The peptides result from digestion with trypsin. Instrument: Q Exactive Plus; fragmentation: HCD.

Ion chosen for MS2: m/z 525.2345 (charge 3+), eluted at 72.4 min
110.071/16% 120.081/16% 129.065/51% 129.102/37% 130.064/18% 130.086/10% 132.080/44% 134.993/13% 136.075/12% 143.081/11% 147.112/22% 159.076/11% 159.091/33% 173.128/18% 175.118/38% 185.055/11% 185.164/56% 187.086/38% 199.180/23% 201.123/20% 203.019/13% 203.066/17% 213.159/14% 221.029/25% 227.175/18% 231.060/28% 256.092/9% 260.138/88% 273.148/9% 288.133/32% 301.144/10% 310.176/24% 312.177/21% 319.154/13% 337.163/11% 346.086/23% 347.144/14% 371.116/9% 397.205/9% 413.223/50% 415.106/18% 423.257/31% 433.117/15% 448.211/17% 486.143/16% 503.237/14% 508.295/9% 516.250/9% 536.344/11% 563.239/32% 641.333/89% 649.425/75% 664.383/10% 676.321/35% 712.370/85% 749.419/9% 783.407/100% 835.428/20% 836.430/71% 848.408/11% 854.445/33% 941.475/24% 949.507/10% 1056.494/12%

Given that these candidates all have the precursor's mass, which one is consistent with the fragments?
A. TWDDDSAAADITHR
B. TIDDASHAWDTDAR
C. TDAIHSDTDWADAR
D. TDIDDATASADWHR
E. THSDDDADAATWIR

A: TWDDDSAAADITHR.

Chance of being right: 0.99
Annotated peaks: 110.071 -> H immonium; 143.081 -> AA internal; 159.076 -> SA internal; 159.091 -> W immonium; 175.118 -> y1; 185.055 -> DS-18 internal; 203.066 -> DS internal; 231.060 -> DD internal; 260.138 -> a2; 288.133 -> b2; 312.177 -> y2; 346.086 -> DDD internal; 413.223 -> y3; 433.117 -> DDDS internal; 508.295 -> y4-18; 641.333 -> y5; 712.370 -> y6; 783.407 -> y7; 836.430 -> y8-18; 854.445 -> y8; 941.475 -> y9; 1056.494 -> y10